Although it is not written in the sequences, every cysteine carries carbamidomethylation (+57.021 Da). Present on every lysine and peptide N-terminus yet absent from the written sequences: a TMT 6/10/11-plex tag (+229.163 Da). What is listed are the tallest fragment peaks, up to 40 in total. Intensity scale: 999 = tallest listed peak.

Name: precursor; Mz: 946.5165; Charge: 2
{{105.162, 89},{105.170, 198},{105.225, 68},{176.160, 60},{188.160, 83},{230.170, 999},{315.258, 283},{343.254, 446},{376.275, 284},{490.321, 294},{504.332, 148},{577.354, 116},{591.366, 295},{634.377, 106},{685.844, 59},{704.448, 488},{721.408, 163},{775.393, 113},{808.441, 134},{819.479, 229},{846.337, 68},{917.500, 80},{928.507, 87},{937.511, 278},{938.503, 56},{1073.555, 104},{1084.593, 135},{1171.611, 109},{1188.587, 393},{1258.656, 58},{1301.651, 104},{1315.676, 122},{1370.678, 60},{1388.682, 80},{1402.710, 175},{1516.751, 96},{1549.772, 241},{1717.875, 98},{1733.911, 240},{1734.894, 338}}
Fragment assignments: 376.275 -> y1+; 504.332 -> y2+; 591.366 -> y3+; 704.448 -> y4+; 819.479 -> y5+; 1084.593 -> y7+; 1171.611 -> y8+; 1258.656 -> y9+; 1315.676 -> y10+; 1402.710 -> y11+; 1549.772 -> y12+; 775.393 -> y12++; 343.254 -> b1+; 490.321 -> b2+; 577.354 -> b3+; 634.377 -> b4+; 721.408 -> b5+; 808.441 -> b6+; 1073.555 -> b8+; 1188.587 -> b9+; 1301.651 -> b10+; 1388.682 -> b11+; 1516.751 -> b12+; 1370.678 -> b11-H2O+; 685.844 -> b11-H2O++; 315.258 -> a1+; 937.511 -> precursor-H2O++; 230.170 -> cleaved tag
Candidates:
1) IFSGSSHQDLSQK, probability 99%
Formula: C77[13C]8H136N20[15N]2O26
Precursor mass error: -1.1 ppm
Intensity explained: 81%
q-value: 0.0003
Protein: Ribose-phosphate pyrophosphokinase 1 (PRPS1L1, A0A8V0YW10)
Observed mass: 1891.018 Da
Order not fixed by the main ion series: H7-Q8

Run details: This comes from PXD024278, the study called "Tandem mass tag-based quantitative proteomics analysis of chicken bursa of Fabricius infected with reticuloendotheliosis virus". Sample from Gallus gallus. Experimental condition: strain: specific-pathogen-free chicken; material: bursa of Fabricius; fraction: 5. Proteins were subjected to digestion with trypsin. Peptides were fragmented with HCD and the spectra were recorded on Q Exactive Plus.